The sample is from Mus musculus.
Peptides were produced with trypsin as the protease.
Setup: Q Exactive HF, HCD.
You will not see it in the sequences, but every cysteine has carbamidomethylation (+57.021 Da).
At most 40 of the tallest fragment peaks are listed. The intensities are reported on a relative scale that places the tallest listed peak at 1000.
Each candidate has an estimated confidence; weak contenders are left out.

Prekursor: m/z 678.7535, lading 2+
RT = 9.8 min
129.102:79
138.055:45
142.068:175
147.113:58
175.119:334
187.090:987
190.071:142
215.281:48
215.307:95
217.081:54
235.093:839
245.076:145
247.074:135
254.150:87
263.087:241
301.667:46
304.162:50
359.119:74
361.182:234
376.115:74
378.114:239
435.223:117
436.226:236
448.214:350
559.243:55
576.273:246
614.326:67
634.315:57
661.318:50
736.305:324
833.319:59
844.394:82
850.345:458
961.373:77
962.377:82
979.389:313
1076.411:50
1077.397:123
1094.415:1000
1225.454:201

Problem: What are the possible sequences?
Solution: MMDENCQSGER
P(correct): 0.99
Next best: none found

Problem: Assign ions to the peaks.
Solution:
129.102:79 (n/a)
138.055:45 (n/a)
142.068:175 (n/a)
147.113:58 (n/a)
175.119:334 (y1)
187.090:987 (n/a)
190.071:142 (n/a)
215.281:48 (n/a)
215.307:95 (n/a)
217.081:54 (n/a)
235.093:839 (a2)
245.076:145 (b2-H2O)
247.074:135 (int(MD))
254.150:87 (n/a)
263.087:241 (b2)
301.667:46 (n/a)
304.162:50 (y2)
359.119:74 (int(DEN))
361.182:234 (y3)
376.115:74 (int(MDE))
378.114:239 (b3)
435.223:117 (n/a)
436.226:236 (n/a)
448.214:350 (y4)
559.243:55 (y5-NH3)
576.273:246 (y5)
614.326:67 (n/a)
634.315:57 (n/a)
661.318:50 (n/a)
736.305:324 (y6)
833.319:59 (y7-NH3)
844.394:82 (n/a)
850.345:458 (y7)
961.373:77 (y8-H2O)
962.377:82 (y8-H2O isotope)
979.389:313 (y8)
1076.411:50 (y9-H2O)
1077.397:123 (y9-NH3)
1094.415:1000 (y9)
1225.454:201 (y10)

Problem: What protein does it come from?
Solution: WAP four-disulfide core domain protein 3 (Wfdc3, Q14AE4), residues 82 to 92.